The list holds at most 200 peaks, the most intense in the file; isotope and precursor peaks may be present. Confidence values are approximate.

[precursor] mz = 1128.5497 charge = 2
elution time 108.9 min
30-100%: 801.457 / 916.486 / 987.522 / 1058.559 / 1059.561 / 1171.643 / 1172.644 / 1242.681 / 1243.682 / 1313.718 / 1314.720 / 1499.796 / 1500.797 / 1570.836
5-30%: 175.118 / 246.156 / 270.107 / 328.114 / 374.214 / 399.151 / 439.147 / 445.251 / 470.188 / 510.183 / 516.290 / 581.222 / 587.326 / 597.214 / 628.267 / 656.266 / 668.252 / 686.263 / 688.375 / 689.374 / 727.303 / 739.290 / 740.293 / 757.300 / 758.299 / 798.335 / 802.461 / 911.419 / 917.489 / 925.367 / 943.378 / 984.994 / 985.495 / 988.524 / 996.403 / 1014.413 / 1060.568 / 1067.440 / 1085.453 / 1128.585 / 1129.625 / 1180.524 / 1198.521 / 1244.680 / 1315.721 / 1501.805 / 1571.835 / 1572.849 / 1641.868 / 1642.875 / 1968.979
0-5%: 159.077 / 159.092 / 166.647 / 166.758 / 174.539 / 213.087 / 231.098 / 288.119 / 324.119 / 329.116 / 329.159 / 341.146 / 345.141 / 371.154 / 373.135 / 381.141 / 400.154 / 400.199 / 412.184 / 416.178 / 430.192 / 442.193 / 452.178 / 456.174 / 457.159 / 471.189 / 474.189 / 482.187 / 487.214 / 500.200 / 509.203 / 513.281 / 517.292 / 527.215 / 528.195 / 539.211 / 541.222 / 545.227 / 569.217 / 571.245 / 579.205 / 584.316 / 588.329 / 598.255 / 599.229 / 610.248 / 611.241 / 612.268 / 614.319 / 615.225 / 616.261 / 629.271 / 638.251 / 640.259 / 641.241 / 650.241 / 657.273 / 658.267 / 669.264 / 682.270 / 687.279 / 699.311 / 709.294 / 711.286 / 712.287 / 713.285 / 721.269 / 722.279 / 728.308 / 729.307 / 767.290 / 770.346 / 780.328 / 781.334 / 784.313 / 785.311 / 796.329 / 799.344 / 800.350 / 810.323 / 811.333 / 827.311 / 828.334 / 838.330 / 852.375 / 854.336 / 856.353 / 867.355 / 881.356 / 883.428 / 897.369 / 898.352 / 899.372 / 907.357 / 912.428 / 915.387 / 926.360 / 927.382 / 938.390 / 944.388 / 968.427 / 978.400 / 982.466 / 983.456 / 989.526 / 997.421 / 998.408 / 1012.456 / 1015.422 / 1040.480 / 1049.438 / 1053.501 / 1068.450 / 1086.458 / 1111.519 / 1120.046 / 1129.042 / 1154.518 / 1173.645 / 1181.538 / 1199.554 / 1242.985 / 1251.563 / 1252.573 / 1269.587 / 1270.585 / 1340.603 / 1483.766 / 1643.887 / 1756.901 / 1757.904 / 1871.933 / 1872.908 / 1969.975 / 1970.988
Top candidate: GTEPDDAAWAALAADLTAAAQAR - 99%
Molecular formula: C96H150N28O35; Monoisotopic mass: 2255.0818 Da; Precursor mass error: +1.3 ppm; Bond coverage: 21 of 22; Neutral mass: 2255.085 Da
Fragment annotation: 1313.718: y14; 1242.681: y13; 1058.559: y11; 1499.796: y15; 987.522: y10; 1171.643: y12; 1314.720: y14 isotope; 1500.797: y15 isotope; 1243.682: y13 isotope; 1570.836: y16; 1059.561: y11 isotope; 916.486: y9; 1172.644: y12 isotope; 801.457: y8; 1571.835: y16 isotope; 988.524: y10 isotope; 328.114: internal-PDD; 470.188: internal-PDDAA; 688.375: y7; 739.290: b8-H2O; 757.300: b8; 587.326: y6; 516.290: y5; 656.266: internal-PDDAAW; 399.151: internal-PDDA; 445.251: y4; 668.252: b7-H2O; 1641.868: y17; 917.489: y9 isotope; 1501.805: y15 2nd isotope; 925.367: b9-H2O; 1014.413: b10; 943.378: b9; 1315.721: y14 2nd isotope; 996.403: b10-H2O; 1642.875: y17 isotope; 686.263: b7; 802.461: y8 isotope; 1085.453: b11; 374.214: y3; 1060.568: y11 2nd isotope; 597.214: b6-H2O; 1067.440: b11-H2O; 1244.680: y13 2nd isotope; 740.293: b8-H2O isotope; 175.118: y1; 270.107: b3-H2O; 1968.979: y20; 985.495: y20²⁺ isotope; 1572.849: y16 2nd isotope; 984.994: y20²⁺; 1180.524: b12-H2O; 689.374: y7 isotope; 758.299: b8 isotope; 246.156: y2; 1969.975: y20 isotope; 1015.422: b10 isotope; 944.388: b9 isotope; 1756.901: y18; 1173.645: y12 2nd isotope; 615.225: b6; 657.273: internal-PDDAAW isotope; 1086.458: b11 isotope; 1757.904: y18 isotope; 213.087: internal-PD; 729.307: a8; 1068.450: b11-H2O isotope; 915.387: a9; 1871.933: y19; 1251.563: b13-H2O; 989.526: y10 2nd isotope; 329.159: internal-AAW; 400.154: internal-PDDA isotope; 329.116: internal-PDD isotope; 1252.573: b13-H2O isotope; 588.329: y6 isotope; 1643.887: y17 2nd isotope; 400.199: internal-AAWA; 517.292: y5 isotope; 471.189: internal-PDDAA isotope; 373.135: internal-DDAA; 159.077: b2; 500.200: b5; 482.187: b5-H2O; 658.267: a7; 288.119: b3; 457.159: internal-EPDD; 231.098: internal-TE; 1340.603: b14; 1970.988: y20 2nd isotope; 159.092: imm W

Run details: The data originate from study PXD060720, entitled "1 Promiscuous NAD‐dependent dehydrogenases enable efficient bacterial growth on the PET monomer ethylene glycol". This one is from Paracoccus denitrificans SD1. Sample conditions: material: cells. Proteins were proteolysed with trypsin. The fragmentation method was HCD, and the measurements were made on Orbitrap Exploris 480.